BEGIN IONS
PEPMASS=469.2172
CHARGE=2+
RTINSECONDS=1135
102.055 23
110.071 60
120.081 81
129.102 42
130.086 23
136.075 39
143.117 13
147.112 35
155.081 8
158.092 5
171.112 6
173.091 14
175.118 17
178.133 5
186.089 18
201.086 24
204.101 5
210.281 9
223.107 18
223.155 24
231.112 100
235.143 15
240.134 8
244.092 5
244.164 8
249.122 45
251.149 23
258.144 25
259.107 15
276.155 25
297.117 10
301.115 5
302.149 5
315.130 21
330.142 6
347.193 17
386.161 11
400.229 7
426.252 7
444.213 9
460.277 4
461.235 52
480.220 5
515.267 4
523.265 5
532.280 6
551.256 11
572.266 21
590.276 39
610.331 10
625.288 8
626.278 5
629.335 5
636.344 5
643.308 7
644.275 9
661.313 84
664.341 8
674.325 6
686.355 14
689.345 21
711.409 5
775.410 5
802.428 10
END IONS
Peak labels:
ion	m/z
a1+	102.055
Imm-F	120.081
y1-H2O+	129.102
y1-NH3+	130.086
y1+	147.112
int. AE-CO	173.091
int. AE	201.086
int. EN	244.092
a2+	249.122
y2-H2O+	258.144
b2-H2O+	259.107
y2+	276.155
int. AEN-H2O	297.117
int. AEN	315.130
b3-H2O+	330.142
y3+	347.193
y4-NH3+	444.213
y4+	461.235
y5-H2O+	572.266
y5+	590.276
y6-H2O+	643.308
y6+	661.313
Suggested sequence: EFAENAEK
Confidence: 99%
Chemical formula: C40H60N10O16
Mass error: +1.0 ppm
Explained intensity: 53%
Bonds covered: 6 of 7
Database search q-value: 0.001
Precursor neutral mass: 936.420 Da
Residues whose order the peaks leave open: E1-F2

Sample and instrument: The proteins had been digested by trypsin. Acquired on Q Exactive HF.